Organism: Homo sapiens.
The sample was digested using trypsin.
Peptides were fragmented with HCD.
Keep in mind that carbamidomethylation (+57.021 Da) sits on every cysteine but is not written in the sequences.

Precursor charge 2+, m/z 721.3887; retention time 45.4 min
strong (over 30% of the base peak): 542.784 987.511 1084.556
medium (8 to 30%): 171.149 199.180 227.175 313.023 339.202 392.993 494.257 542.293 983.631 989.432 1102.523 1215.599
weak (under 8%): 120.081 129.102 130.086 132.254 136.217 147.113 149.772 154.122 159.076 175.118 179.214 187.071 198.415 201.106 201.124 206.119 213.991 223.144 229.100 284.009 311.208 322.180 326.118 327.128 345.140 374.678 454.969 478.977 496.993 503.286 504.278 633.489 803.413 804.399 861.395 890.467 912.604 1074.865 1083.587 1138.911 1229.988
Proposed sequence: IIMPPSALDQ(+0.98)LSR (confidence 99%)
Modified residues: deamidation on Q10 | Molecular formula: C63H108N16O20S | Theoretical neutral mass: 1440.7647 Da | Mass error: -1.3 ppm | Explained intensity: 55% | Protein match: Ubiquitin recognition factor in ER-associated degradation protein 1 (UFD1, Q92890) | Protein's organism: Homo sapiens | Precursor neutral mass: 1440.763 Da | Residues whose order the peaks leave open: A7-D9, Q10-S12
Fragment ions: y1 = 175.118, y4 = 504.278, y7 = 803.413, y8 = 890.467, y9 = 987.511, y9++ = 494.257, y10 = 1084.556, y10++ = 542.784, y11 = 1215.599, b2 = 227.175, a2 = 199.180, int SA = 159.076, int MP-CO = 201.106, int LS = 201.124, int MP = 229.100